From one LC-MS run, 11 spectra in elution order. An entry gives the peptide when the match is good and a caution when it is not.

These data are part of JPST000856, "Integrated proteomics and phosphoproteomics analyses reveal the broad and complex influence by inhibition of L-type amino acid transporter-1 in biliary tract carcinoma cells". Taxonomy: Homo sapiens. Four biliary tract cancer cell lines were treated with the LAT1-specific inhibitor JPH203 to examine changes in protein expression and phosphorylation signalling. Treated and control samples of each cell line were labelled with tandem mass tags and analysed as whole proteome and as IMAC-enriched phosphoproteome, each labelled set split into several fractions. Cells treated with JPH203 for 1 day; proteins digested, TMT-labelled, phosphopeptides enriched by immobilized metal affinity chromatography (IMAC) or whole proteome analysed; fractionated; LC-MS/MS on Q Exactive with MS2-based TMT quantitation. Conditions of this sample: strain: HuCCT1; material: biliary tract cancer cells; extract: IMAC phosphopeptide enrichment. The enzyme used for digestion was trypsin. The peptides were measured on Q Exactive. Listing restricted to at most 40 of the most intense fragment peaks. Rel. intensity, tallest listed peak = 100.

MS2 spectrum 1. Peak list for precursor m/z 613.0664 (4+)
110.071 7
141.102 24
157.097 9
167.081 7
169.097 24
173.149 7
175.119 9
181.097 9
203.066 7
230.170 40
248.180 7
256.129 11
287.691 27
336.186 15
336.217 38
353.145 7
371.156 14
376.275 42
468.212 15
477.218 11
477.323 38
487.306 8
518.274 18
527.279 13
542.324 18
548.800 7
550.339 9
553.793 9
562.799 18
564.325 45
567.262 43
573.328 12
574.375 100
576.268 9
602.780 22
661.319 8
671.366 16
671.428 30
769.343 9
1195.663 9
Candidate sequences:
- [+229.1629]-RSSQPS[+79.9663]PTAVPASDSPPTK[+229.1629] selected as M+1, 0.30
- [+229.1629]-RSSQPSPTAVPASDS[+79.9663]PPTK[+229.1629] selected as M+1, 0.20
- [+229.1629]-RSSQPSPTAVPAS[+79.9663]DSPPTK[+229.1629] selected as M+1, 0.05
These differ only in where the modification sits.
Fragment assignments (best match):
110.071 7 n/a
141.102 24 internal PA-CO
157.097 9 n/a
167.081 7 n/a
169.097 24 internal PA
173.149 7 n/a
175.119 9 n/a
181.097 9 n/a
203.066 7 internal SD
230.170 40 whole tag
248.180 7 n/a
256.129 11 internal PAS
287.691 27 y3²⁺
336.186 15 b4-NH3²⁺
336.217 38 y4²⁺
353.145 7 n/a
371.156 14 internal PASD
376.275 42 y1
468.212 15 b6-NH3²⁺
477.218 11 n/a
477.323 38 y2
487.306 8 n/a
518.274 18 n/a
527.279 13 n/a
542.324 18 b3-H2O
548.800 7 n/a
550.339 9 n/a
553.793 9 n/a
562.799 18 n/a
564.325 45 n/a
567.262 43 b8-NH3²⁺
573.328 12 n/a
574.375 100 y3
576.268 9 n/a
602.780 22 b9-NH3²⁺
661.319 8 n/a
671.366 16 b4-NH3
671.428 30 y4
769.343 9 n/a
1195.663 9 n/a

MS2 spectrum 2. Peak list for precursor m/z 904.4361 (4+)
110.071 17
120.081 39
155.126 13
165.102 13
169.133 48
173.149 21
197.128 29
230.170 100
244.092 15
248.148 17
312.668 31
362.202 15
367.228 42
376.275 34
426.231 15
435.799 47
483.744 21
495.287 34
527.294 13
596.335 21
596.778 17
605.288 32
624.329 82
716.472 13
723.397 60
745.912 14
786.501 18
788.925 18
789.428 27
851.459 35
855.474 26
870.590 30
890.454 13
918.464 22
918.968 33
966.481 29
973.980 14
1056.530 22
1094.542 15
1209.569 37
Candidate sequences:
- [+229.1629]-HQEVQDQDPVFQGSDSS[+79.9663]GYQSDHK[+229.1629]K[+229.1629] selected as M+1, 0.35
- [+229.1629]-HQEVQDQDPVFQGSDS[+79.9663]SGYQSDHK[+229.1629]K[+229.1629] selected as M+1, 0.30
- [+229.1629]-HQEVQDQDPVFQGSDSSGYQS[+79.9663]DHK[+229.1629]K[+229.1629] selected as M+1, 0.25
These differ only in where the modification sits.
Taxon: Homo sapiens
Fragment assignments (best match):
110.071 17 immonium H
120.081 39 immonium F
155.126 13 n/a
165.102 13 n/a
169.133 48 internal PV-CO
173.149 21 n/a
197.128 29 internal PV
230.170 100 whole tag
244.092 15 internal QD
248.148 17 b2²⁺
312.668 31 b3²⁺
362.202 15 b4²⁺
367.228 42 b1
376.275 34 y1
426.231 15 b5²⁺
435.799 47 y3²⁺
483.744 21 b6²⁺
495.287 34 b2
527.294 13 n/a
596.335 21 a3
596.778 17 b8-NH3²⁺
605.288 32 b8²⁺
624.329 82 b3
716.472 13 n/a
723.397 60 b4
745.912 14 n/a
786.501 18 n/a
788.925 18 y10-H3PO4²⁺
789.428 27 y10-H3PO4²⁺ iso1
851.459 35 b5
855.474 26 n/a
870.590 30 y3
890.454 13 n/a
918.464 22 y13-H3PO4²⁺
918.968 33 y13-H3PO4²⁺ iso1
966.481 29 b6
973.980 14 n/a
1056.530 22 n/a
1094.542 15 b7
1209.569 37 b8

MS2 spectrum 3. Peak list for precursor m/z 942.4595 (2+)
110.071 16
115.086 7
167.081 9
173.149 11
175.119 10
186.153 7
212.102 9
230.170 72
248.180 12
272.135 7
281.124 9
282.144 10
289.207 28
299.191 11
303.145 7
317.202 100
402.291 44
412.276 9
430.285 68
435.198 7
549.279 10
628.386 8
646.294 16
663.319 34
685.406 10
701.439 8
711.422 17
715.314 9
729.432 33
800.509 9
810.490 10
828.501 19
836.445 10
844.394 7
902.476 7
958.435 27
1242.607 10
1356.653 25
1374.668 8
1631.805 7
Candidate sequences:
- [+229.1629]-SLPTTVPES[+79.9663]PNYRN, 0.90
Theoretical neutral mass: 1882.9029 Da
Mass error: +0.8 ppm
Taxon: Homo sapiens
Fragment assignments:
110.071 16 n/a
115.086 7 n/a
167.081 9 n/a
173.149 11 n/a
175.119 10 n/a
186.153 7 n/a
212.102 9 internal PN
230.170 72 whole tag
248.180 12 n/a
272.135 7 y2-NH3
281.124 9 n/a
282.144 10 n/a
289.207 28 a1
299.191 11 n/a
303.145 7 n/a
317.202 100 b1
402.291 44 a2
412.276 9 b2-H2O
430.285 68 b2
435.198 7 y3-NH3
549.279 10 n/a
628.386 8 b4
646.294 16 y5-NH3
663.319 34 y5
685.406 10 n/a
701.439 8 a5
711.422 17 b5-H2O
715.314 9 n/a
729.432 33 b5
800.509 9 a6
810.490 10 b6-H2O
828.501 19 b6
836.445 10 n/a
844.394 7 n/a
902.476 7 n/a
958.435 27 y8-H3PO4
1242.607 10 n/a
1356.653 25 y12-H3PO4
1374.668 8 n/a
1631.805 7 n/a

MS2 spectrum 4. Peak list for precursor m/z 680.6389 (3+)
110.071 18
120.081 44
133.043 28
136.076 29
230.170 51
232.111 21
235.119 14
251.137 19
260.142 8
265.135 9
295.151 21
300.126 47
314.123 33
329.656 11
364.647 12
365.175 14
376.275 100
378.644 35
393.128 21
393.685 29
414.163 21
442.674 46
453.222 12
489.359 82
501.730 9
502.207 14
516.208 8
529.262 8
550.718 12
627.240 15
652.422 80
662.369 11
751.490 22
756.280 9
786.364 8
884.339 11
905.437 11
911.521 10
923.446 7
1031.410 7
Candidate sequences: no confident match

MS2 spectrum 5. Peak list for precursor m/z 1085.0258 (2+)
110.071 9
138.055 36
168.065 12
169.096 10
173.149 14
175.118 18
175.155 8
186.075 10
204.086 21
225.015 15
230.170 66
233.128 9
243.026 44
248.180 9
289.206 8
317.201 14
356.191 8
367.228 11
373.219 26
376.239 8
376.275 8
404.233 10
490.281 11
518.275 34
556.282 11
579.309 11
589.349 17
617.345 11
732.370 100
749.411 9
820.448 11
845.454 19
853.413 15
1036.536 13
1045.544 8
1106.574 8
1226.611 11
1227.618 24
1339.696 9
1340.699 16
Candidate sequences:
- [+229.1629]-SSNVDLPYIPAENS[+79.9663]PTR, 0.99
Theoretical neutral mass: 2168.0354 Da
Mass error: +0.8 ppm
Taxon: Homo sapiens
Fragment assignments:
110.071 9 n/a
138.055 36 n/a
168.065 12 n/a
169.096 10 internal PA
173.149 14 n/a
175.118 18 y1
175.155 8 n/a
186.075 10 n/a
204.086 21 n/a
225.015 15 n/a
230.170 66 whole tag
233.128 9 n/a
243.026 44 n/a
248.180 9 n/a
289.206 8 a1
317.201 14 b1
356.191 8 y3-NH3
367.228 11 n/a
373.219 26 y3
376.239 8 a2
376.275 8 n/a
404.233 10 b2
490.281 11 a3
518.275 34 b3
556.282 11 y5-H3PO4
579.309 11 n/a
589.349 17 a4
617.345 11 b4
732.370 100 b5
749.411 9 n/a
820.448 11 n/a
845.454 19 b6
853.413 15 y8-H3PO4
1036.536 13 n/a
1045.544 8 n/a
1106.574 8 n/a
1226.611 11 y11-H3PO4
1227.618 24 n/a
1339.696 9 y12-H3PO4
1340.699 16 n/a

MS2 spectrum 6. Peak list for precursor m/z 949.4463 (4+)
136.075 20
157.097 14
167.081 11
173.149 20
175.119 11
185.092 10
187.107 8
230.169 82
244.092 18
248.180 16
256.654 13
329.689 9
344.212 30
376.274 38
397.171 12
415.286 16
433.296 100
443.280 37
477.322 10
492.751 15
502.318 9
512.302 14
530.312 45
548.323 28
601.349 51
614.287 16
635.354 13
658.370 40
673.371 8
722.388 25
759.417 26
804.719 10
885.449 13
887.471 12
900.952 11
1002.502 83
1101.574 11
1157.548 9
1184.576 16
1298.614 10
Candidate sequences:
- [+229.1629]-NVSAGTQDVPS[+79.9663]PPSDYVERVDSPMAYSSN[+0.9840]GK[+229.1629] selected as M+1, 0.90
Theoretical neutral mass: 3792.7596 Da
Taxon: Homo sapiens
Fragment assignments:
136.075 20 immonium Y
157.097 14 internal PS-CO
167.081 11 internal PS-H2O
173.149 20 n/a
175.119 11 n/a
185.092 10 internal PS
187.107 8 internal VS
230.169 82 whole tag
244.092 18 internal QD
248.180 16 n/a
256.654 13 n/a
329.689 9 n/a
344.212 30 b1
376.274 38 y1
397.171 12 internal PPSD
415.286 16 a2
433.296 100 y2
443.280 37 b2
477.322 10 n/a
492.751 15 n/a
502.318 9 a3
512.302 14 b3-H2O
530.312 45 b3
548.323 28 y3
601.349 51 b4
614.287 16 n/a
635.354 13 y4
658.370 40 b5
673.371 8 n/a
722.388 25 y5
759.417 26 b6
804.719 10 n/a
885.449 13 y6
887.471 12 b7
900.952 11 n/a
1002.502 83 b8
1101.574 11 b9
1157.548 9 y19-H2O²⁺
1184.576 16 y9
1298.614 10 n/a

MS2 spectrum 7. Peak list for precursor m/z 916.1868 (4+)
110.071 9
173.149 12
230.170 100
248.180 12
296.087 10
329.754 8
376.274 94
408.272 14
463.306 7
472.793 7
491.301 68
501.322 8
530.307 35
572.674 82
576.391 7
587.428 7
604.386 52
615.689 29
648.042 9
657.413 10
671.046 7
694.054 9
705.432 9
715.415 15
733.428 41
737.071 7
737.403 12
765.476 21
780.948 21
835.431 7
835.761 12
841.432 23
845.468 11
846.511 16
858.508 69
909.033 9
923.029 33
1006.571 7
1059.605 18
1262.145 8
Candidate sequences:
- [+229.1629]-K[+229.1629]VEEDLK[+229.1629]ADEPS[+79.9663]S[+79.9663]EES[+79.9663]DLEIDK[+229.1629], 0.90
Theoretical neutral mass: 3660.7161 Da
Mass error: +0.6 ppm
Fragment assignments:
110.071 9 n/a
173.149 12 n/a
230.170 100 whole tag
248.180 12 n/a
296.087 10 n/a
329.754 8 n/a
376.274 94 y1
408.272 14 b3²⁺
463.306 7 n/a
472.793 7 b4²⁺
491.301 68 y2
501.322 8 n/a
530.307 35 b5²⁺
572.674 82 b9³⁺
576.391 7 n/a
587.428 7 b1
604.386 52 y3
615.689 29 b10³⁺
648.042 9 b11³⁺
657.413 10 internal DLK[+229.1629]A
671.046 7 n/a
694.054 9 n/a
705.432 9 n/a
715.415 15 y4-H2O
733.428 41 y4
737.071 7 n/a
737.403 12 n/a
765.476 21 b7²⁺
780.948 21 n/a
835.431 7 n/a
835.761 12 n/a
841.432 23 n/a
845.468 11 n/a
846.511 16 y5
858.508 69 b9²⁺
909.033 9 n/a
923.029 33 b10²⁺
1006.571 7 n/a
1059.605 18 b5
1262.145 8 n/a

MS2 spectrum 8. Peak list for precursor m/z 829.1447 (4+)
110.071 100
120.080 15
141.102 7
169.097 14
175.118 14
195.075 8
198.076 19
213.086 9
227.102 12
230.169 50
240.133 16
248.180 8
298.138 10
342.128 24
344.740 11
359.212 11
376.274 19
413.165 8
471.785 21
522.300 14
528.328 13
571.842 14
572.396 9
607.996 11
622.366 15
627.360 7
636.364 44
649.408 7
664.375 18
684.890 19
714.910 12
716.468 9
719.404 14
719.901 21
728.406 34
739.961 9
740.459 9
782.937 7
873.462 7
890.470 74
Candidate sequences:
- [+229.1629]-EK[+229.1629]PELSEPSHLNGPS[+79.9663]S[+79.9663]DPEAAFLSR selected as M+1, 0.40
- [+229.1629]-EK[+229.1629]PELSEPSHLN[+0.9840]GPS[+79.9663]S[+79.9663]DPEAAFLSR, 0.35
- [+229.1629]-EK[+229.1629]PELSEPS[+79.9663]HLNGPSS[+79.9663]DPEAAFLSR selected as M+1, 0.15
- [+229.1629]-EK[+229.1629]PELSEPS[+79.9663]HLNGPS[+79.9663]SDPEAAFLSR selected as M+1, 0.10
Taxon: Homo sapiens
Fragment assignments (best match):
110.071 100 immonium H
120.080 15 immonium F
141.102 7 n/a
169.097 14 n/a
175.118 14 y1
195.075 8 n/a
198.076 19 n/a
213.086 9 internal DP
227.102 12 internal PE
230.169 50 whole tag
240.133 16 n/a
248.180 8 n/a
298.138 10 internal PEA
342.128 24 internal DPE
344.740 11 n/a
359.212 11 b1
376.274 19 n/a
413.165 8 internal DPEA
471.785 21 b4²⁺
522.300 14 y4
528.328 13 b5²⁺
571.842 14 b6²⁺
572.396 9 n/a
607.996 11 n/a
622.366 15 n/a
627.360 7 b7-H2O²⁺
636.364 44 b7²⁺
649.408 7 n/a
664.375 18 y6
684.890 19 b8²⁺
714.910 12 n/a
716.468 9 b2
719.404 14 b9-H2O²⁺
719.901 21 b9-H2O²⁺ iso1
728.406 34 b9²⁺
739.961 9 n/a
740.459 9 n/a
782.937 7 n/a
873.462 7 n/a
890.470 74 y8

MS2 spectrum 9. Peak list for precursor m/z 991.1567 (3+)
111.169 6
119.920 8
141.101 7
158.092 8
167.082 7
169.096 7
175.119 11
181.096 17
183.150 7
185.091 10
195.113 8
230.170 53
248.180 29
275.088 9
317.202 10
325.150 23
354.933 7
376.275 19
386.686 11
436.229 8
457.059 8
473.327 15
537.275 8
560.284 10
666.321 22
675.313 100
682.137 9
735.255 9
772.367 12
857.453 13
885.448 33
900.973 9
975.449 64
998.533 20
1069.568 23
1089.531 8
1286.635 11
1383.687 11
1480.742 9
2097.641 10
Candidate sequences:
- [+229.1629]-SNEDPILAPSGT[+79.9663]PPPTIPPDETFGGR, 0.70
- [+229.1629]-SNEDPILAPS[+79.9663]GTPPPTIPPDETFGGR, 0.30
These differ only in where the modification sits.
Taxon: Homo sapiens
Fragment assignments (best match):
111.169 6 n/a
119.920 8 n/a
141.101 7 internal AP-CO
158.092 8 y1-NH3
167.082 7 internal PS-H2O
169.096 7 internal AP
175.119 11 y1
181.096 17 n/a
183.150 7 n/a
185.091 10 internal PS
195.113 8 internal PP
230.170 53 whole tag
248.180 29 n/a
275.088 9 n/a
317.202 10 b1
325.150 23 y6-NH3²⁺
354.933 7 n/a
376.275 19 n/a
386.686 11 n/a
436.229 8 y4
457.059 8 n/a
473.327 15 n/a
537.275 8 y5
560.284 10 b3
666.321 22 y6
675.313 100 b4
682.137 9 n/a
735.255 9 n/a
772.367 12 b5
857.453 13 a6
885.448 33 b6
900.973 9 n/a
975.449 64 y9
998.533 20 b7
1069.568 23 b8
1089.531 8 n/a
1286.635 11 y12
1383.687 11 y13
1480.742 9 y14
2097.641 10 n/a

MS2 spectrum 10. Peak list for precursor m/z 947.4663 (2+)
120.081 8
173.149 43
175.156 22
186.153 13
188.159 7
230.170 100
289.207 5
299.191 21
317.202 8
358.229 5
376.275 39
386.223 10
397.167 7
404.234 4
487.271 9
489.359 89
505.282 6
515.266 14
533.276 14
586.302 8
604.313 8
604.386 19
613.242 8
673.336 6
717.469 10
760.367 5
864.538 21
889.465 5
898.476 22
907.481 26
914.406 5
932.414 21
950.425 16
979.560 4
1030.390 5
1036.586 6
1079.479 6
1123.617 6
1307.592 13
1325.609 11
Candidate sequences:
- [+229.1629]-SSEAS[+79.9663]SGDFLDLK[+229.1629], 0.90
- [+229.1629]-S[+79.9663]SEASSGDFLDLK[+229.1629], 0.05
These differ only in where the modification sits.
Theoretical neutral mass: 1892.9174 Da
Mass error: +0.3 ppm
Taxon: Homo sapiens
Fragment assignments (best match):
120.081 8 immonium F
173.149 43 n/a
175.156 22 n/a
186.153 13 n/a
188.159 7 n/a
230.170 100 whole tag
289.207 5 a1
299.191 21 n/a
317.202 8 b1
358.229 5 n/a
376.275 39 y1
386.223 10 b2-H2O
397.167 7 n/a
404.234 4 b2
487.271 9 n/a
489.359 89 y2
505.282 6 a3
515.266 14 b3-H2O
533.276 14 b3
586.302 8 b4-H2O
604.313 8 b4
604.386 19 y3
613.242 8 n/a
673.336 6 b5-H3PO4
717.469 10 y4
760.367 5 b6-H3PO4
864.538 21 y5
889.465 5 n/a
898.476 22 precursor-H3PO4²⁺
907.481 26 n/a
914.406 5 n/a
932.414 21 b8-H3PO4
950.425 16 n/a
979.560 4 y6
1030.390 5 b8
1036.586 6 y7
1079.479 6 b9-H3PO4
1123.617 6 y8
1307.592 13 b11-H3PO4
1325.609 11 n/a

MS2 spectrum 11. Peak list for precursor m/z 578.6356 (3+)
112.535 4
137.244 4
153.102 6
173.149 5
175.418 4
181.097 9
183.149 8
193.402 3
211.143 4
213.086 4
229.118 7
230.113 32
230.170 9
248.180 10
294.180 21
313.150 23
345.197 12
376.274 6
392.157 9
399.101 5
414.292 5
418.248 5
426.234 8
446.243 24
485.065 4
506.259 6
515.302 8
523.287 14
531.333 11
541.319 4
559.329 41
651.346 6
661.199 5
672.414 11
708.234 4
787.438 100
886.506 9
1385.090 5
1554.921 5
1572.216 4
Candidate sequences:
- [+229.1629]-DTIIDVVGAPLT[+79.9663]PN, 0.99
Theoretical neutral mass: 1732.8851 Da
Mass error: -0.1 ppm
Taxon: Homo sapiens
Fragment assignments:
112.535 4 n/a
137.244 4 n/a
153.102 6 n/a
173.149 5 n/a
175.418 4 n/a
181.097 9 n/a
183.149 8 internal PL-CO
193.402 3 n/a
211.143 4 internal PL
213.086 4 y2-NH3
229.118 7 internal ID
230.113 32 y2
230.170 9 whole tag
248.180 10 n/a
294.180 21 n/a
313.150 23 y3-H3PO4
345.197 12 b1
376.274 6 n/a
392.157 9 internal PLT[+79.9663]
399.101 5 n/a
414.292 5 n/a
418.248 5 a2
426.234 8 y4-H3PO4
446.243 24 b2
485.065 4 n/a
506.259 6 n/a
515.302 8 n/a
523.287 14 y5-H3PO4
531.333 11 a3
541.319 4 b3-H2O
559.329 41 b3
651.346 6 y7-H3PO4
661.199 5 n/a
672.414 11 b4
708.234 4 n/a
787.438 100 b5
886.506 9 b6
1385.090 5 n/a
1554.921 5 n/a
1572.216 4 n/a